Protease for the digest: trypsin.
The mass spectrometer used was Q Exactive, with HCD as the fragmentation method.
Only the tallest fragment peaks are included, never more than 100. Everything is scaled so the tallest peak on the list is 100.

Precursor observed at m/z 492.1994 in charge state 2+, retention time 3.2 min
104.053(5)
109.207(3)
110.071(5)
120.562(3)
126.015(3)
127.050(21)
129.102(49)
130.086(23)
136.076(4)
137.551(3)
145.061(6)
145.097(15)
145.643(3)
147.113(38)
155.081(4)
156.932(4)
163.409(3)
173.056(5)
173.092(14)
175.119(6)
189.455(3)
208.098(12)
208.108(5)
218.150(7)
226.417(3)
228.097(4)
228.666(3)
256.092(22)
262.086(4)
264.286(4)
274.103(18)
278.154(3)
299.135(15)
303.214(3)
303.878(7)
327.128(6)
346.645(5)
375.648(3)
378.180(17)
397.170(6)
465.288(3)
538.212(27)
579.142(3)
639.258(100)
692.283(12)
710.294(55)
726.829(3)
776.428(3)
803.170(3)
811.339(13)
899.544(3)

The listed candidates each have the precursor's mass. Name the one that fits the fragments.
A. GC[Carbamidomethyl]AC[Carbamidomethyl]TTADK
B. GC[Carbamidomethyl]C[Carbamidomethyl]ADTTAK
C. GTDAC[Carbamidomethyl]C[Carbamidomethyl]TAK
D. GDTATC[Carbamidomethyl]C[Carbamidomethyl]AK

GDTATC[Carbamidomethyl]C[Carbamidomethyl]AK, option D.

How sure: secure
Assigned peaks: y5 at 639.258, y6 at 710.294, y1-H2O at 129.102, y1 at 147.113, y4 at 538.212, y1-NH3 at 130.086, b3-H2O at 256.092, b3 at 274.103, y3 at 378.180, internal-TA-CO at 145.097, internal-TA at 173.092, y7 at 811.339, y6-H2O at 692.283, y2 at 218.150, a2 at 145.061, b4-H2O at 327.128, y7-H2O++ at 397.170, b2 at 173.056, y6-H2O++ at 346.645, internal-TA-H2O at 155.081, internal-TC[Carbamidomethyl] at 262.086